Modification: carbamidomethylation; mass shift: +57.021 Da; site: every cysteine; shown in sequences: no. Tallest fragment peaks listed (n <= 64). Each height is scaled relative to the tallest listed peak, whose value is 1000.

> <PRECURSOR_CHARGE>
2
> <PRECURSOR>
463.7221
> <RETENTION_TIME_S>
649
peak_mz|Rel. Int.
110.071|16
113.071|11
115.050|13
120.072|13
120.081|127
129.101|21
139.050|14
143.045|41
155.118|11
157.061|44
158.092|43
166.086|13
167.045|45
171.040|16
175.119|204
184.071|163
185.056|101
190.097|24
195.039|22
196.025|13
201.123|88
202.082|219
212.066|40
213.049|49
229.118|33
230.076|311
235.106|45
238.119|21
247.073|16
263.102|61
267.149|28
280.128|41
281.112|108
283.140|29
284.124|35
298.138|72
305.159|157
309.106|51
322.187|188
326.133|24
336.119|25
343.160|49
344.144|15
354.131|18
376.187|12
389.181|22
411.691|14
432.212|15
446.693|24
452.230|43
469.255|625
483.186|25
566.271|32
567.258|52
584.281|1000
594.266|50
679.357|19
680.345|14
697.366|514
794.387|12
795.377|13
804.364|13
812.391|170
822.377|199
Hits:
  NDIDFFR: 0.99
Modifications: none
Elemental formula: C42H59N11O13
Monoisotopic mass: 925.4294 Da
Explained intensity: 75%
Bonds covered: 6 of 6
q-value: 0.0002
Neutral mass: 925.430 Da
Order not shown by the fragments: none
Ions assigned:
175.119 y1
322.187 y2
469.255 y3
584.281 y4
697.366 y5
812.391 y6
230.076 b2
343.160 b3
158.092 y1-NH3
305.159 y2-NH3
452.230 y3-NH3
566.271 y4-H2O
567.258 y4-NH3
679.357 y5-H2O
680.345 y5-NH3
794.387 y6-H2O
212.066 b2-H2O
213.049 b2-NH3
326.133 b3-NH3
202.082 a2
201.123 internal-DI-CO
229.118 internal-DI
235.106 internal-DF-CO
263.102 internal-DF
344.144 internal-DID
376.187 internal-IDF
120.081 immonium F

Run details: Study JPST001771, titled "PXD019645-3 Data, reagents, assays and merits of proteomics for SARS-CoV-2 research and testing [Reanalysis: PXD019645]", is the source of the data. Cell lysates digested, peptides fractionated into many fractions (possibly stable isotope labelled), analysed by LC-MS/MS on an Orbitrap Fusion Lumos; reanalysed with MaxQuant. Recorded for this sample: material: cells. Proteolytic enzyme: trypsin. Acquisition was done on Orbitrap Fusion Lumos.